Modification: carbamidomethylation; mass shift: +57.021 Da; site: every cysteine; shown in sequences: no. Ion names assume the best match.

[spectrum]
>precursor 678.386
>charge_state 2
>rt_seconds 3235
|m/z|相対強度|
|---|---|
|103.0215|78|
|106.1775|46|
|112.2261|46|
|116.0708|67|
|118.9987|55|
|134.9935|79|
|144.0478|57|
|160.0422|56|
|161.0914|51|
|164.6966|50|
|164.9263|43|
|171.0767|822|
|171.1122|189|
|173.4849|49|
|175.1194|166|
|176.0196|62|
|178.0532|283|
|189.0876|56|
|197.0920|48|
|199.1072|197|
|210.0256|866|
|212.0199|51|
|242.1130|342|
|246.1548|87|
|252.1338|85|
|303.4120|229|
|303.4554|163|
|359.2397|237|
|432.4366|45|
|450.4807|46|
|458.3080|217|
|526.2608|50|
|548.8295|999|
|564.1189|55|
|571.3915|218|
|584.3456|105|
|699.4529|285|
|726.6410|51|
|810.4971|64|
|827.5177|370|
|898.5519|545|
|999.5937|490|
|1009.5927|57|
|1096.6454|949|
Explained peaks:
m/z 175.1194: y(1)
m/z 246.1548: y(2)
m/z 359.2397: y(3)
m/z 458.3080: y(4)
m/z 571.3915: y(5)
m/z 699.4529: y(6)
m/z 827.5177: y(7)
m/z 898.5519: y(8)
m/z 999.5937: y(9)
m/z 1096.6454: y(10)
m/z 548.8295: y(10)^2
m/z 584.3456: y(11)^2
m/z 189.0876: b(2)
m/z 810.4971: y(7)-NH3
m/z 171.0767: b(2)-H2O
m/z 242.1130: b(3)-H2O
m/z 161.0914: a(2)
m/z 171.1122: internal-PT-CO
m/z 199.1072: internal-PT
m/z 526.2608: internal-PTAQQ
Suggested sequence: STAPTAQQLVLAR (prob. 99%)
Formula: C58H102N18O19 | Calculated mass: 1354.7569 Da | Share of listed intensity explained: 71% | Cleavages seen: 11 of 12 | Protein's organism: Drosophila virilis | Measured neutral mass: 1354.757 Da | Residues the ladder does not order: S1-T2

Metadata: Organism(s): Drosophila virilis. Recorded for this sample: treatment: FLAG pull-down of MSL2vir-FLAG; extract: anti-FLAG affinity purification, on-bead tryptic digest. Protease used: trypsin. Instrument used: Q Exactive HF. Fragmentation used: HCD.